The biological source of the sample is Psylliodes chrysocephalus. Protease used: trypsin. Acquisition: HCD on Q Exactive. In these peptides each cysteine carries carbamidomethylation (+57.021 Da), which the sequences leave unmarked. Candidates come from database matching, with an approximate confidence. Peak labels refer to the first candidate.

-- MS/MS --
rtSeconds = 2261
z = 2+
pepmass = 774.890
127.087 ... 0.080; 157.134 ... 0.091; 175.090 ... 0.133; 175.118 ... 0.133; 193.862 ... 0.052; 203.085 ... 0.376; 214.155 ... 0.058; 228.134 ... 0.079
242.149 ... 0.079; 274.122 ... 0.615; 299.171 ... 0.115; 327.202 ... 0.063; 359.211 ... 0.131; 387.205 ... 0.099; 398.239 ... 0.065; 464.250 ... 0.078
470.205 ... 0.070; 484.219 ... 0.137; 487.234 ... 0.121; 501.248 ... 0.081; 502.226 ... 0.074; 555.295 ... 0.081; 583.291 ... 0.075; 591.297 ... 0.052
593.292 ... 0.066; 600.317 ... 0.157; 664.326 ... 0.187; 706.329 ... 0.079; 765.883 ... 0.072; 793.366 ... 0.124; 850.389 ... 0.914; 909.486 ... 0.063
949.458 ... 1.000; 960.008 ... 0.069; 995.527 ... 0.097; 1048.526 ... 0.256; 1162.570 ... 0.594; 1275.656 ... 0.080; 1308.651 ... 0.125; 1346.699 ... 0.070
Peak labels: a2 (175.090); y1 (175.118); b2 (203.085); int(IN) (228.134); b3 (274.122); int(AIN) (299.171); int(INV) (327.202); a4 (359.211); b4 (387.205); int(AINV) (398.239); y4 (464.250); b5-NH3 (484.219); b5 (501.248); b6-NH3 (583.291); y5 (593.292); b6 (600.317); y6 (664.326); p-H2O²⁺ (765.883); y7 (793.366); y8 (850.389); y9 (949.458); y10 (1048.526); y11 (1162.570); y12 (1275.656); y13 (1346.699)
Putative peptide: AMAINVVGEAETTSR
How sure: firm, 99%
Monoisotopic mass: 1547.7614 Da | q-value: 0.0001 | Neutral mass: 1547.765 Da | Residues the ladder does not order: A1-M2, T12-S14